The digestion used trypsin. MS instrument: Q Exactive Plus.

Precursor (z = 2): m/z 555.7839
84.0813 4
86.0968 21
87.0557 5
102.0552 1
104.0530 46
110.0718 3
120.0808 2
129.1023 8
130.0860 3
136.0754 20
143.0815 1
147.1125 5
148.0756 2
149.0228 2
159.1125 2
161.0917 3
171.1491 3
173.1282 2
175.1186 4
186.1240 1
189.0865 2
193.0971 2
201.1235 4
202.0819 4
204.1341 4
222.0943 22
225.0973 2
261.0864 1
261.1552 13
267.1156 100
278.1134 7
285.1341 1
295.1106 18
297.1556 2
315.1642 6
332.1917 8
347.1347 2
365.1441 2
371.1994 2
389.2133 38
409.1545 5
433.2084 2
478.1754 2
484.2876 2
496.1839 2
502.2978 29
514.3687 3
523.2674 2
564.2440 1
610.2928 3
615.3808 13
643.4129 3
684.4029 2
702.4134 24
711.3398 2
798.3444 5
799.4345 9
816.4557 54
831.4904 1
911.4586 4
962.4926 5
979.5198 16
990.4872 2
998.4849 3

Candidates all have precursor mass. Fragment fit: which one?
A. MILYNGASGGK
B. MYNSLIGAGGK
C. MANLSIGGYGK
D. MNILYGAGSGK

Candidate B, MYNSLIGAGGK.

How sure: 99%
Fragment matches: 147.1125 is y1, 204.1341 is y2, 261.1552 is y3, 332.1917 is y4, 389.2133 is y5, 502.2978 is y6, 615.3808 is y7, 702.4134 is y8, 816.4557 is y9, 979.5198 is y10, 295.1106 is b2, 409.1545 is b3, 496.1839 is b4, 129.1023 is y1-18, 130.0860 is y1-17, 186.1240 is y2-18, 315.1642 is y4-17, 684.4029 is y8-18, 799.4345 is y9-17, 962.4926 is y10-17, 478.1754 is b4-18, 267.1156 is a2, 173.1282 is internal SL-28, 201.1235 is internal SL, 202.0819 is internal NS, 278.1134 is internal YN, 347.1347 is internal YNS-18, 365.1441 is internal YNS, 84.0813 is imm K-17, 86.0968 is imm L/I, 87.0557 is imm N, 104.0530 is imm M, 136.0754 is imm Y